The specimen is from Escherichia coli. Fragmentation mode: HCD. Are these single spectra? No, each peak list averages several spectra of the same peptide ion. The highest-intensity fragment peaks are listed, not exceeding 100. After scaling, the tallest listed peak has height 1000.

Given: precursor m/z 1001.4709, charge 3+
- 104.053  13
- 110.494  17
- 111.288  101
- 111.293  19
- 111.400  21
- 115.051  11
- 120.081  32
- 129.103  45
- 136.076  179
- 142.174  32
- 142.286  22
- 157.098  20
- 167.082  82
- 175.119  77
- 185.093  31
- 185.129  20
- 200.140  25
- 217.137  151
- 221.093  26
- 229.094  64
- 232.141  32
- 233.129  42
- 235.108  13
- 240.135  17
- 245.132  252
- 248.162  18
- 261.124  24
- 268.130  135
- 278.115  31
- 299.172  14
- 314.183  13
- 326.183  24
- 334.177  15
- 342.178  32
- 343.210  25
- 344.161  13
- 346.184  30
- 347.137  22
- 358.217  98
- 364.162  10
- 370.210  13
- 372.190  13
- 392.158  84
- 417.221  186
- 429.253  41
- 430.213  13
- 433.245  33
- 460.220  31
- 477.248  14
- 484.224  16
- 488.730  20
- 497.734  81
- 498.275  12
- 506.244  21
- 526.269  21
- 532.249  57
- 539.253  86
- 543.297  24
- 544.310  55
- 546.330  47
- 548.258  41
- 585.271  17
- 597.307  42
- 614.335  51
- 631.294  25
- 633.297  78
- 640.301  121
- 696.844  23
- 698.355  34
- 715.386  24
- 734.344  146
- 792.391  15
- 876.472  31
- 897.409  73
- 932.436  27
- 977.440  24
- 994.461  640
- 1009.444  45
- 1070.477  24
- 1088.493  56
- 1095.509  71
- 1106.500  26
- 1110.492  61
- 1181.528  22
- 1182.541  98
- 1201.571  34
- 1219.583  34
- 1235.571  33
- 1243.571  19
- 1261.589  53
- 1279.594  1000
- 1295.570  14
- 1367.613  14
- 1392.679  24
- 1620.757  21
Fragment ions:
175.12 → y1
232.14 → y2
346.18 → y3
417.22 → y4
532.25 → y5
633.30 → y6
734.34 → y7
897.41 → y8
994.46 → y9
497.73 → y9++
1095.51 → y10
548.26 → y10++
1182.54 → y11
1279.59 → y12
640.30 → y12++
1392.68 → y13
696.84 → y13++
1620.76 → y16
245.13 → b2
358.22 → b3
429.25 → b4
543.30 → b5
614.34 → b6
715.39 → b7
932.44 → b9
1106.50 → b11
1219.58 → b12
977.44 → y9-NH3
488.73 → y9-H2O++
539.25 → y10-H2O++
1261.59 → y12-H2O
631.29 → y12-H2O++
526.27 → b5-NH3
597.31 → b6-NH3
698.36 → b7-NH3
1088.49 → b11-H2O
1201.57 → b12-H2O
217.14 → a2
115.05 → internal GG
157.10 → internal PS-CO
167.08 → internal PS-H2O
185.09 → internal PS
185.13 → internal IA
221.09 → internal YG
229.09 → internal GGN
233.13 → internal PY-CO
261.12 → internal PY
278.12 → internal YGG
299.17 → internal IAN
334.18 → internal IYG
342.18 → internal GGNL
344.16 → internal NATG
370.21 → internal IANA
392.16 → internal YGGN
104.05 → immonium M
136.08 → immonium Y
Ranking:
1. MLIANATGC(cam)SSIYGGNLPSTPYTTDANGR 99%
Mods: carbamidomethylation on C9
Monoisotopic mass: 3001.3910 Da
Matched intensity: 80%
Source protein: Probable pyruvate-flavodoxin oxidoreductase (ydbK, P52647)